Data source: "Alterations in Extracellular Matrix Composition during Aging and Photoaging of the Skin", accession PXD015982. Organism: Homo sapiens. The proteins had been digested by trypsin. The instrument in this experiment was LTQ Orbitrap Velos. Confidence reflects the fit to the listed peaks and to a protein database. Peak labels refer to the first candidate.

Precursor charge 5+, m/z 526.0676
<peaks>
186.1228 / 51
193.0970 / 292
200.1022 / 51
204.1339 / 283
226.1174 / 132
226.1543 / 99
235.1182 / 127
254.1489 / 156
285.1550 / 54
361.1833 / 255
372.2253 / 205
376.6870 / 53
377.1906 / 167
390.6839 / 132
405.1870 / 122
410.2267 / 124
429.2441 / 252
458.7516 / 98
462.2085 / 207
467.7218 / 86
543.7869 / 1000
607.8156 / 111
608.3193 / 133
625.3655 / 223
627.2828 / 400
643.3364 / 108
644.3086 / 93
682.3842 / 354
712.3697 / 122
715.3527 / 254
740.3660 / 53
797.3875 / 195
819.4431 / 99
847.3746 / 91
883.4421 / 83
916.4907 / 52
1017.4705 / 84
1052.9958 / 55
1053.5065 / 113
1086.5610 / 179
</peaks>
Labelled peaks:
ion	m/z
y2 +GK	204.1339
y4 +PA	372.2253
y5 +G	429.2441
y7 +PV	625.3655
y8 +G	682.3842
y9 +H	819.4431
y9^2	410.2267
y10 +P	916.4907
y10^2	458.7516
y12 +P[Oxidation]G	1086.5610
y12^2	543.7869
y14^2 +GA	607.8156
y15^2 +A	643.3364
b8	847.3746
b10 +IG	1017.4705
y2-H2O	186.1228
internal GAA	200.1022
internal GPA	226.1174
internal PH	235.1182
internal GPV	254.1489
internal GNI	285.1550
internal RGY	377.1906
internal P[Oxidation]GPH	405.1870
internal P[Oxidation]GPHG	462.2085
y14^2 M+1	608.3193
Call: GERGYP[Oxidation]GNIGPVGAAGAP[Oxidation]GPHGPVGPAGK, probability 0.35